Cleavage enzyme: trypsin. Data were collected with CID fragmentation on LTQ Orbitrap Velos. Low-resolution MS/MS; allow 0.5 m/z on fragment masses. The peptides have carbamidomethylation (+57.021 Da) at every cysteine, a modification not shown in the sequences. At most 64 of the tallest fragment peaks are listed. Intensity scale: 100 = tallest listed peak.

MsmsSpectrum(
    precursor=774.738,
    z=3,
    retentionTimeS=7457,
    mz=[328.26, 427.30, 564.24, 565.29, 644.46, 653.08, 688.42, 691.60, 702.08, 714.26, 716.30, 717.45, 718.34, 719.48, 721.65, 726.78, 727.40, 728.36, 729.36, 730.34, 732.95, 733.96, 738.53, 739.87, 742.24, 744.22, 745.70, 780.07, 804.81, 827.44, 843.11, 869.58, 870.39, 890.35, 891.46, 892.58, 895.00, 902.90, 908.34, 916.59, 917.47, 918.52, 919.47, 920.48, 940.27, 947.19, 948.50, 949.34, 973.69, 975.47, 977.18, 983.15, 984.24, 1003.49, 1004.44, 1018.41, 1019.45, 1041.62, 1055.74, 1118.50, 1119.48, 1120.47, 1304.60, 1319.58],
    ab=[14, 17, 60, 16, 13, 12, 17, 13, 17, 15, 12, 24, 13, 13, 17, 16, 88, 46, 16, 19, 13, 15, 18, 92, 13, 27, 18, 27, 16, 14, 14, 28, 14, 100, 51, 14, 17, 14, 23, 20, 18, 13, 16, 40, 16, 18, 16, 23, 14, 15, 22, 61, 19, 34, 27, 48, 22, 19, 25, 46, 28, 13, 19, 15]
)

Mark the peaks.
mz,ion
328.26,y2
427.30,y3
564.24,y4
727.40,y5
890.35,y6
1003.49,y7
1118.50,y8
1304.60,y9
653.08,y9^2
688.42,y10^2
983.15,y15^2
1018.41,b10
1319.58,b12
948.50,b16^2
565.29,y4 13C
728.36,y5 13C
891.46,y6 13C
1004.44,y7 13C
1019.45,b10 13C
1119.48,y8 13C

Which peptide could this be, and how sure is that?
SGNVK[+4.0251]DLTQAWDLYYHVFR[+6.0201] (prob. 0.99)

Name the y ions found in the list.
y2, y3, y4, y5, y6, y7, y8, y9, y10 and y15.

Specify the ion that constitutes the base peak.
The ion observed at m/z 890.35 is y6. It represents the last 6 residues (YYHVFR), charge 1+.